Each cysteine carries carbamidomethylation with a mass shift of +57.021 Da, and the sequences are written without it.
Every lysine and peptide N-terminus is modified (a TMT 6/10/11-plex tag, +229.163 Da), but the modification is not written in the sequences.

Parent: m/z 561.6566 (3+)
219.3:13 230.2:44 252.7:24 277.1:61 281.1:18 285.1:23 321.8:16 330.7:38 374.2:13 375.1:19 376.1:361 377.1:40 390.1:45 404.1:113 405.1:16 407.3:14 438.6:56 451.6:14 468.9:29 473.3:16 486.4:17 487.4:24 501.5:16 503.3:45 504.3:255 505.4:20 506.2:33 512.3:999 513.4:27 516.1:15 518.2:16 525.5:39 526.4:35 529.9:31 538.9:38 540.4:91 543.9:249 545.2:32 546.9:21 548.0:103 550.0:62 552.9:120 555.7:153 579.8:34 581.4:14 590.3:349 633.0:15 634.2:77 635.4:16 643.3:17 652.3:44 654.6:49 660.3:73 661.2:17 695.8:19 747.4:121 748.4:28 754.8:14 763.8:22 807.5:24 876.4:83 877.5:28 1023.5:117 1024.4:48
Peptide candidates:
1. YIQIEM(ox)VGQK (high, 99%)
Share of listed intensity explained: 71%
Backbone bonds with an ion: 7 of 9
Source protein: U3 small nucleolar RNA-associated protein 22 (UTP22, P53254)
Position in protein: 580-589
Measured neutral mass: 1681.948 Da
Fragment assignments: 252.7 [y2++]; 330.7 [y4++]; 376.1 [y1+]; 377.1 [y1+ 13C]; 404.1 [y5++]; 438.6 [b5++]; 468.9 [y6++]; 503.3 [b6-H2O++]; 504.3 [y2+]; 505.4 [y2+ 13C]; 506.2 [b2+]; 512.3 [b6++]; 552.9 [b7-H2O++]; 555.7 [parent-H2O+++]; 590.3 [b8++]; 634.2 [b3+]; 635.4 [b3+ 13C]; 660.3 [y4+]; 661.2 [y4+ 13C]; 747.4 [b4+]; 748.4 [b4+ 13C]; 807.5 [y5+]; 876.4 [b5+]; 877.5 [b5+ 13C]; 1023.5 [b6+]; 1024.4 [b6+ 13C]

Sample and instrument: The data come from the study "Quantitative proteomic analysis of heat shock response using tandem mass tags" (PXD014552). The material is from Saccharomyces cerevisiae. Yeast proteome changes during the heat shock response were quantified with TMT 2-plex labelling to assess the precision of peptide-level quantitation using multinotch MS3. Each labelled mix combines two conditions, was fractionated by basic-pH reversed-phase chromatography, and was analysed as a series of fractions; three such experiments were run. The sample: run type: fraction series; method: TMT 2-plex, multinotch SPS-MS3, Orbitrap Fusion; fraction: super-fraction 12. Fragments were measured at unit resolution, so match them within 0.5 m/z.